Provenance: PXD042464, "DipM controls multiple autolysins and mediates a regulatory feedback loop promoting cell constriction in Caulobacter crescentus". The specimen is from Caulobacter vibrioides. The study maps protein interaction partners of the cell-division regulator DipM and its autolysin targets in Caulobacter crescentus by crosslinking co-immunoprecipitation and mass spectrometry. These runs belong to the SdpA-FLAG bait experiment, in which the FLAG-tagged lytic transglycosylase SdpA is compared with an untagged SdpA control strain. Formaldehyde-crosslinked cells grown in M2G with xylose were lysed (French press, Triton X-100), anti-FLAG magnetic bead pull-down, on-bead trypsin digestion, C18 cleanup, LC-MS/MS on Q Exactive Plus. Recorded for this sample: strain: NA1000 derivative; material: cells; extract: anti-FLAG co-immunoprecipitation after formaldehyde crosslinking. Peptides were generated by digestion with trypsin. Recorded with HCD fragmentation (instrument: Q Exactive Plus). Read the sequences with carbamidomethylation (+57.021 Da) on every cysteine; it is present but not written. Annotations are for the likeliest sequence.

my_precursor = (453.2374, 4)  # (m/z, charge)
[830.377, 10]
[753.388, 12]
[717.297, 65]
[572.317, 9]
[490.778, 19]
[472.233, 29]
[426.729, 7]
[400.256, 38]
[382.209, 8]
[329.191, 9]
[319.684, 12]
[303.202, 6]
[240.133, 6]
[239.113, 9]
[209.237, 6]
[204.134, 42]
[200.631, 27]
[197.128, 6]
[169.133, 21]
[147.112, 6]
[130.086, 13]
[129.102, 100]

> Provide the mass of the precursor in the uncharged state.
Computed: 1808.920 Da. Method: (m/z − 1.00728) × 4.

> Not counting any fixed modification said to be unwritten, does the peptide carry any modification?
No modifications to list.

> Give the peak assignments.
147.11 [y1 +K]; 204.13 [y2 +G]; 303.20 [y3 +V]; 400.26 [y4 +P]; 200.63 [y4++]; 319.68 [y6++ +TH]; 753.39 [y7 +D]; 426.73 [y8++ +V]; 490.78 [y9++ +K]; 717.30 [b6]; 830.38 [b7 +I]; 129.10 [y1-H2O]; 130.09 [y1-NH3]; 169.13 [internal PV-CO]; 197.13 [internal PV]; 239.11 [internal TH]

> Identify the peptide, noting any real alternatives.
{"ACVRDDIKVDTHPVGK": "near certain"}